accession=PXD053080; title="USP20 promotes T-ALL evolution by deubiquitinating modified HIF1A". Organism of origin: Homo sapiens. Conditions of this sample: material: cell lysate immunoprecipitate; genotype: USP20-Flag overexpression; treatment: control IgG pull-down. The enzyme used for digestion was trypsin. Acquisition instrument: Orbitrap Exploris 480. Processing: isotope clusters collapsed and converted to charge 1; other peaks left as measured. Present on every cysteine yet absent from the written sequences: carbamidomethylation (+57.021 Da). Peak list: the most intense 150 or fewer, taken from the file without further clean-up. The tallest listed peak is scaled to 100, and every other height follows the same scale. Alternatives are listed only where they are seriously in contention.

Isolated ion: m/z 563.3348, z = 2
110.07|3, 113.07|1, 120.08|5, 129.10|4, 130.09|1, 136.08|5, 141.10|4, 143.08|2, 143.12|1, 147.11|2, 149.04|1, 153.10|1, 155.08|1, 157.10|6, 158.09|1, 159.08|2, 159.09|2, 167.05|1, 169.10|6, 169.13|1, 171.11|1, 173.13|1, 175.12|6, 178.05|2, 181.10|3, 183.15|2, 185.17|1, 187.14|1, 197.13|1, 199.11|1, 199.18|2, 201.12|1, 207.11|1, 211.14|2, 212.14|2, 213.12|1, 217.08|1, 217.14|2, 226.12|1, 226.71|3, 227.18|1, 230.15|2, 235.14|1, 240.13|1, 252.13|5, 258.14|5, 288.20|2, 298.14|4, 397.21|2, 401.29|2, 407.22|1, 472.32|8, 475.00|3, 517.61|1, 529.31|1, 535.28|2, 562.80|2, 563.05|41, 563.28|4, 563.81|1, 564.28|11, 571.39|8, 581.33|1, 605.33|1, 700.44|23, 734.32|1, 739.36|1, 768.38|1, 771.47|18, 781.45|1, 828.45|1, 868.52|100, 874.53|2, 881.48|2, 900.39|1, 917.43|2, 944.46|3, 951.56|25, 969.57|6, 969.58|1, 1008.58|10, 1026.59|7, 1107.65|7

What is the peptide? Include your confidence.
VGTPAEVALIR (0.99)

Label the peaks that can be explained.
a2 (129.10), internal-PA-CO (141.10), internal-VA-CO (143.12), b2 (157.10), y1-NH3 (158.09), internal-GT (159.08), internal-PA (169.10), internal-VA (171.11), y1 (175.12), internal-TP-H2O (181.10), internal-TP (199.11), internal-LI-CO (199.18), internal-LI (227.18), a3 (230.15), b3-H2O (240.13), b3 (258.14), y2 (288.20), internal-PAE (298.14), internal-PAEV (397.21), y3 (401.29), y4 (472.32), y5 (571.39), internal-PAEVAL (581.33), y6 (700.44), y7 (771.47), y8 (868.52), y9 (969.57), y10-H2O (1008.58), y10 (1026.59)